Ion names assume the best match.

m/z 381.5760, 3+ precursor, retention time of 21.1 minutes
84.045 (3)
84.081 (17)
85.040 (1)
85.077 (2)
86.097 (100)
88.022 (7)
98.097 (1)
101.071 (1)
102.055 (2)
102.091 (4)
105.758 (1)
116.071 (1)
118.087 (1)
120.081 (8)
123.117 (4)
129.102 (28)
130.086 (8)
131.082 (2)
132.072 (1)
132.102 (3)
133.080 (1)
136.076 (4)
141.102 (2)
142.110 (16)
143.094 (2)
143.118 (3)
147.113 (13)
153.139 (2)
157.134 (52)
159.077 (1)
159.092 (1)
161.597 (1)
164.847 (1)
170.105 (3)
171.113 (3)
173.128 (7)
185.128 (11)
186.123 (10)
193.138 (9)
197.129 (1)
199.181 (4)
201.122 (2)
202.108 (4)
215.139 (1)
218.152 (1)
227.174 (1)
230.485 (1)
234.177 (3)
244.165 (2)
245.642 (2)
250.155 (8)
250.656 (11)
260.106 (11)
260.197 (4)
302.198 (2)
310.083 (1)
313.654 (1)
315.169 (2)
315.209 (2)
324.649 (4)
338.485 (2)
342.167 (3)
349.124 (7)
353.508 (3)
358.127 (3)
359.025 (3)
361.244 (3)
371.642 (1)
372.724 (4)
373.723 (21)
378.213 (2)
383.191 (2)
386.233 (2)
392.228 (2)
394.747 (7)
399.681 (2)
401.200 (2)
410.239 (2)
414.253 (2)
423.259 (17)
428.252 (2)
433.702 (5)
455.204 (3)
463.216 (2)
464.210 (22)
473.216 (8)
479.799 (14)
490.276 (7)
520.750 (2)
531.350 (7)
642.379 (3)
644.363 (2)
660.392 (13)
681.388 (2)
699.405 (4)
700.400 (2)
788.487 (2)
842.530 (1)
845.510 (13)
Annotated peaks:
- y1, 147.113
- y2, 260.197
- y3, 361.244
- y5, 531.350
- y6, 660.392
- y7, 788.487
- y7++, 394.747
- y8, 845.510
- y8++, 423.259
- y9++, 479.799
- b2, 185.128
- y1-H2O, 129.102
- y1-NH3, 130.086
- y6-H2O, 642.379
- y7-NH3++, 386.233
- y8-H2O++, 414.253
- a2, 157.134
- internal-IG-CO, 143.118
- internal-IG, 171.113
- internal-GK, 186.123
- internal-LT-H2O, 197.129
- internal-II-CO, 199.181
- internal-LT, 215.139
- internal-II, 227.174
- internal-GKE, 315.169
- internal-EGLT, 401.200
- internal-IGKE, 428.252
- immonium E-H2O, 84.045
- immonium K-NH3, 84.081
- immonium L/I, 86.097
- immonium E, 102.055
Suggested sequence: AIIGKEGLTIK - 99%
Elemental formula: C52H95N13O15
Precursor mass error: -0.8 ppm
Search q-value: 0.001
Source protein: Insulin-like growth factor 2 mRNA-binding protein 2 (IGF2BP2, Q9Y6M1)
Residues: 207-217
Organism: Homo sapiens
Neutral mass: 1141.706 Da
Order not fixed by the main ion series: A1-I2, G7-L8

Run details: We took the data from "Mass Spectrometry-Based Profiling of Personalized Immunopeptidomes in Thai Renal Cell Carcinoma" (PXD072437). The sample was taken from Homo sapiens. Immunopeptidomes of renal cell carcinoma tumours from 13 patients were profiled to find tumour-specific HLA class I ligands and neoantigens. Patient exome sequencing gave personalised protein databases. Peptides were identified by database search and de novo sequencing, and each tumour's peptides were fractionated and run as a fraction series. Conditions of this sample: material: kidney tumour tissue; clinical group: renal cell carcinoma; extract: HLA class I immunopeptides (W6/32 immunoprecipitation); fraction: 2. Protease: none. Instrument for these spectra: Q Exactive HF.